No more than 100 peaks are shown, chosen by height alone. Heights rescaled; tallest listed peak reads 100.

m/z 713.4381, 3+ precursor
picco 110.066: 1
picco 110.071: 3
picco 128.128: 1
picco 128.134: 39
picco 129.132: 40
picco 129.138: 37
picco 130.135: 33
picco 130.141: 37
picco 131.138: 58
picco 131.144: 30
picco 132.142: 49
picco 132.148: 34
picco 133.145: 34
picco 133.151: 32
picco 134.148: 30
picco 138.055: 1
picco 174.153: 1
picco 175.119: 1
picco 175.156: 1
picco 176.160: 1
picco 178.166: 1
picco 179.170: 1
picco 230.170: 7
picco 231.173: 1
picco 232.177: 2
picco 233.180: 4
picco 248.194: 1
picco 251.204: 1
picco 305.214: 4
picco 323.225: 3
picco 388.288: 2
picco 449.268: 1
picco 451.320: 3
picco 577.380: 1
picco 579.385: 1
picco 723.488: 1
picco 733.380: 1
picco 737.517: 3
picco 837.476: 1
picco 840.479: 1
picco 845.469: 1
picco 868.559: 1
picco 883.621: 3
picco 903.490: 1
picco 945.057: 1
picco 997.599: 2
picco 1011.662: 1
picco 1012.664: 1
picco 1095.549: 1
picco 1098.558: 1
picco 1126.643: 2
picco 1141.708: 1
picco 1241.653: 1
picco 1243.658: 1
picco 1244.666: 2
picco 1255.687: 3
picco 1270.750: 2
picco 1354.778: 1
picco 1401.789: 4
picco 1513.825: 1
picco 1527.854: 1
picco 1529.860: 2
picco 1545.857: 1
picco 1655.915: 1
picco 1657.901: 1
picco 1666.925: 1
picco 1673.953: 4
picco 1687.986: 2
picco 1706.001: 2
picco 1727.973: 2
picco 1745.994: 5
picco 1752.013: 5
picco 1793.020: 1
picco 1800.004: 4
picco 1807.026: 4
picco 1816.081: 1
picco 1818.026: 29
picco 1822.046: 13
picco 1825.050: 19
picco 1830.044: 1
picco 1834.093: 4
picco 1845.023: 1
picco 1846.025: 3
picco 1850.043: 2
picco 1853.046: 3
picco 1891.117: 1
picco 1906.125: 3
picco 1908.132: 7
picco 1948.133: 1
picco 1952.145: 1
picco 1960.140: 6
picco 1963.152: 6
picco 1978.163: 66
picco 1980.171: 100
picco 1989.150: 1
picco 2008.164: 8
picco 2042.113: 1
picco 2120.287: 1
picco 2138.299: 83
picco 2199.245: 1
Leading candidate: (tmtpro)-K(tmtpro)MEEEK(tmtpro)K(tmtpro)
Estimated confidence: probable
Other candidates: none
Modified residues: a TMTpro tag on the N-terminus, a TMTpro tag on K1, a TMTpro tag on K6 and a TMTpro tag on K7
Chemical formula: C70[13C]28H168N14[15N]8O26S
Calculated mass: 2137.2923 Da
Intensity explained: 62%
Bonds covered: 6 of 6
Measured neutral mass: 2137.292 Da
Ion assignments: 451.320 is y(1); 883.621 is y(2); 1012.664 is y(3); 1141.708 is y(4); 1270.750 is y(5); 1401.789 is y(6); 737.517 is b(1); 868.559 is b(2); 997.599 is b(3); 1126.643 is b(4); 1255.687 is b(5); 1687.986 is b(6); 2138.299 is p; 305.214 is intact tag; 128.128 is reporter; 128.134 is reporter; 129.132 is reporter; 129.138 is reporter; 130.135 is reporter; 130.141 is reporter; 131.138 is reporter; 131.144 is reporter; 132.142 is reporter; 132.148 is reporter; 133.145 is reporter; 133.151 is reporter; 134.148 is reporter

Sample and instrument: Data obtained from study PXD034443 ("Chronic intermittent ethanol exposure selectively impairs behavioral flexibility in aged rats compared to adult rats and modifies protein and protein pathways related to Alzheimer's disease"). The sample originates from Rattus norvegicus. Proteins were subjected to digestion with trypsin. MS instrument: Q Exactive HF.